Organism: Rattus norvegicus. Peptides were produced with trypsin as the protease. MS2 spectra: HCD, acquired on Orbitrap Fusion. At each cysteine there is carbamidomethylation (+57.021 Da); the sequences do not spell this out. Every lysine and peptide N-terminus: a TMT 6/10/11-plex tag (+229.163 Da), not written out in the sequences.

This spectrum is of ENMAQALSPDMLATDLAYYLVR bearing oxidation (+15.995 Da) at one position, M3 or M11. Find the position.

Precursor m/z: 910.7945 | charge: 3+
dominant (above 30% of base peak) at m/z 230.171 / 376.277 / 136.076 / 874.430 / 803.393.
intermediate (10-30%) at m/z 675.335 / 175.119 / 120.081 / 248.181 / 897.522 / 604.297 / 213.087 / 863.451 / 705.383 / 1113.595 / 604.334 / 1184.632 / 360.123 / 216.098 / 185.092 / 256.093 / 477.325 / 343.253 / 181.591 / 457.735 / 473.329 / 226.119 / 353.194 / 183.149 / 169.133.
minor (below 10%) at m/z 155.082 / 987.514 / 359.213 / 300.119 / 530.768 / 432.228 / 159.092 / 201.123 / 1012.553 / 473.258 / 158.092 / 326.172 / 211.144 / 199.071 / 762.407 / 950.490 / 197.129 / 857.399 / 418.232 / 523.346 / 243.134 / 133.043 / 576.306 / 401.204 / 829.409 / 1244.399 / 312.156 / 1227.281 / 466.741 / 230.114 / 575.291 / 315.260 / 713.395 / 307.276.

The fragment evidence, b4 at 675.335, b5 at 803.393 and b6 at 874.430, agrees with M11 but not with M3. Site = M11; peptide = ENMAQALSPDM[Oxidation]LATDLAYYLVR.

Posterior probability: 0.99
Interpreted peaks:
ion	m/z
y1	175.119
y5	713.395
y7	897.522
y8	1012.553
y9	1113.595
y10	1184.632
b1	359.213
b2	473.258
b3	604.297
b4	675.335
b5	803.393
b6	874.430
b7	987.514
y1-NH3	158.092
b6-NH3	857.399
a3	576.306
internal SPD	300.119
internal PDM[Oxidation]	360.123
internal LATD	401.204
Imm-Y	136.076
whole tag	230.171